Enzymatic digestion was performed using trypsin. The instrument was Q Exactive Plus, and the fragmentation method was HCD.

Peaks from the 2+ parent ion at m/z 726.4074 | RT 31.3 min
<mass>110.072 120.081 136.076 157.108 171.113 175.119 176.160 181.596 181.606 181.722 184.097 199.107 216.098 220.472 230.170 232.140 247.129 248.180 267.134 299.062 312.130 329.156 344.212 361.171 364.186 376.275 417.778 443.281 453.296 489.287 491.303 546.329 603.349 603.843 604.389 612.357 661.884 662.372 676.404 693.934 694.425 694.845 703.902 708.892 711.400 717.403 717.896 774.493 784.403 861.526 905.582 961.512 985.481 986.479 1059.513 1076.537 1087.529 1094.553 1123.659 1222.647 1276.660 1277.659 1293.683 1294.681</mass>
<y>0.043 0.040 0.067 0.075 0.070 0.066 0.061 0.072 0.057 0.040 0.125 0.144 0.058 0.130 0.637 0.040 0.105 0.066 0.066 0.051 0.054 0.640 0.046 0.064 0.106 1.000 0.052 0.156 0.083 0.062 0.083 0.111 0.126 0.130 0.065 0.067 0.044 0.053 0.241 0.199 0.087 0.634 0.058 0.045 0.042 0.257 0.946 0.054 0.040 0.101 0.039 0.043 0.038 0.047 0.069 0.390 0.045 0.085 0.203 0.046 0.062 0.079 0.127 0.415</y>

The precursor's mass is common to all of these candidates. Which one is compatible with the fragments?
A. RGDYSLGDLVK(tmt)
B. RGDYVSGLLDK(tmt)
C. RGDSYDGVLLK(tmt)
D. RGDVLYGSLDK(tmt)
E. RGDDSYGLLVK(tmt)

Chosen: B (RGDYVSGLLDK(tmt)). The matched b and y ions number 4 for A, 9 for B, 4 for C, 7 for D and 4 for E.

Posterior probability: 99%
Assigned peaks: {"136.076": "immonium Y", "171.113": "int(GL)", "230.170": "cleaved tag", "312.130": "b3-NH3", "329.156": "b3", "376.275": "y1", "491.303": "y2", "604.389": "y3", "717.403": "p-H2O++", "717.896": "p-NH3++", "774.493": "y5", "861.526": "y6", "961.512": "b9", "1059.513": "b10-NH3", "1076.537": "b10", "1123.659": "y8"}